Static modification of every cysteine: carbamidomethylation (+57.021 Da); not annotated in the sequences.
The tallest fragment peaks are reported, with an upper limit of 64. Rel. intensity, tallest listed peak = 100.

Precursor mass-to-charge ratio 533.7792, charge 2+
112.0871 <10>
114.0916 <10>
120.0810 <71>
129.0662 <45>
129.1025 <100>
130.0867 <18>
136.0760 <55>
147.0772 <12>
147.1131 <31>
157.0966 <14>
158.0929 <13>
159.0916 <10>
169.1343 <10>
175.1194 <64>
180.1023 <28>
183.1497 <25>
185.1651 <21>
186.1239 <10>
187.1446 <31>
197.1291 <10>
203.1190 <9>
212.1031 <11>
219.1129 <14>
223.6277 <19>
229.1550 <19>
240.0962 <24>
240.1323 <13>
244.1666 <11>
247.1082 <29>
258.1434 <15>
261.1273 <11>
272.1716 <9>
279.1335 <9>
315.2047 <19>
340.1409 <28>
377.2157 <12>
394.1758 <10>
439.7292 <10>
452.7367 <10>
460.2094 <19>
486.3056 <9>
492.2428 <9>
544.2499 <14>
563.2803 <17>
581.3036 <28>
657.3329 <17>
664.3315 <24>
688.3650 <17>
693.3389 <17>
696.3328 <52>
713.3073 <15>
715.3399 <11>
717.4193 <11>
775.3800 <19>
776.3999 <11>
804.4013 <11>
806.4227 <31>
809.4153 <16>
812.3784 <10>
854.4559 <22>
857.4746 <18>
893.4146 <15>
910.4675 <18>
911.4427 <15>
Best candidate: GVTIDYVSGR (prob. 99%)
Monoisotopic mass: 1065.5455 Da
Precursor error: -1.5 ppm
Share of listed intensity explained: 30%
Backbone bonds with an ion: 5 of 9
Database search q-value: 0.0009
Stretches of unproven order: G1-V2, Y6-G9
Annotated peaks:
112.0871 <10> (imm. R-NH3)
114.0916 <10> (unknown)
120.0810 <71> (unknown)
129.0662 <45> (unknown)
129.1025 <100> (a(2))
130.0867 <18> (unknown)
136.0760 <55> (imm. Y)
147.0772 <12> (unknown)
147.1131 <31> (unknown)
157.0966 <14> (b(2))
158.0929 <13> (y(1)-NH3)
159.0916 <10> (unknown)
169.1343 <10> (unknown)
175.1194 <64> (y(1))
180.1023 <28> (unknown)
183.1497 <25> (unknown)
185.1651 <21> (unknown)
186.1239 <10> (unknown)
187.1446 <31> (unknown)
197.1291 <10> (unknown)
203.1190 <9> (unknown)
212.1031 <11> (unknown)
219.1129 <14> (unknown)
223.6277 <19> (unknown)
229.1550 <19> (unknown)
240.0962 <24> (unknown)
240.1323 <13> (b(3)-H2O)
244.1666 <11> (unknown)
247.1082 <29> (unknown)
258.1434 <15> (b(3))
261.1273 <11> (unknown)
272.1716 <9> (unknown)
279.1335 <9> (unknown)
315.2047 <19> (unknown)
340.1409 <28> (unknown)
377.2157 <12> (unknown)
394.1758 <10> (unknown)
439.7292 <10> (unknown)
452.7367 <10> (unknown)
460.2094 <19> (unknown)
486.3056 <9> (unknown)
492.2428 <9> (unknown)
544.2499 <14> (unknown)
563.2803 <17> (unknown)
581.3036 <28> (y(5))
657.3329 <17> (unknown)
664.3315 <24> (unknown)
688.3650 <17> (unknown)
693.3389 <17> (unknown)
696.3328 <52> (y(6))
713.3073 <15> (unknown)
715.3399 <11> (unknown)
717.4193 <11> (unknown)
775.3800 <19> (unknown)
776.3999 <11> (unknown)
804.4013 <11> (unknown)
806.4227 <31> (unknown)
809.4153 <16> (y(7))
812.3784 <10> (unknown)
854.4559 <22> (unknown)
857.4746 <18> (unknown)
893.4146 <15> (unknown)
910.4675 <18> (y(8))
911.4427 <15> (unknown)

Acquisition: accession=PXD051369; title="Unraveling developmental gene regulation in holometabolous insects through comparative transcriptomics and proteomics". The sample derives from Bombyx mori. Sample conditions: material: whole animal; time: pupa, day 3 post-pupation; stage: pupa. The peptides result from digestion with trypsin. Acquisition details: instrument Orbitrap Exploris 480, fragmentation HCD.